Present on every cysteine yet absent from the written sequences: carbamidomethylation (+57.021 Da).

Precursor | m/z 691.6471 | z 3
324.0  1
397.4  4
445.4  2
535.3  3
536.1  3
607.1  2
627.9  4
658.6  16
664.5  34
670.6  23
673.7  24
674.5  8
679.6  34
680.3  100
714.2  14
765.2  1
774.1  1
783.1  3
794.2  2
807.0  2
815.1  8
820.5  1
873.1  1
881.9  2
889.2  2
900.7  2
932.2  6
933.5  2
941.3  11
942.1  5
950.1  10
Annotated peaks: [(445.4, "y3"), (397.4, "b8^2"), (535.3, "b10^2"), (714.2, "b13^2"), (815.1, "b15^2"), (950.1, "b17^2"), (941.3, "b17-H2O^2 or b17-NH3^2")]
Likeliest peptide: GPRPGRGDM(+15.99)EQNDSDNRR
ID confidence: good, 90%
Modifications: oxidation on M9; Molecular formula: C78H129N33O32S; Share of listed intensity explained: 16%; Backbone bonds with an ion: 5 of 17; From protein: Ras GTPase-activating protein-binding protein 2 (G3BP2, Q9UN86); Protein positions: 306-323; Protein's organism: Homo sapiens; Observed mass: 2071.919 Da; Residues the ladder does not order: G1-D8, M9-E10, Q11-D13, S14-D15, N16-R17

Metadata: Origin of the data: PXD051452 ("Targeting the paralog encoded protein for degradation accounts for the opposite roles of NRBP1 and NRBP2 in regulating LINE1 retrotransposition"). The sample is from Homo sapiens. Experimental condition: strain: MCF-7; material: cells; extract: immunoprecipitate, in-gel trypsin digest. Protein digestion was performed with trypsin. The fragment scans are low resolution (about ±0.5 m/z).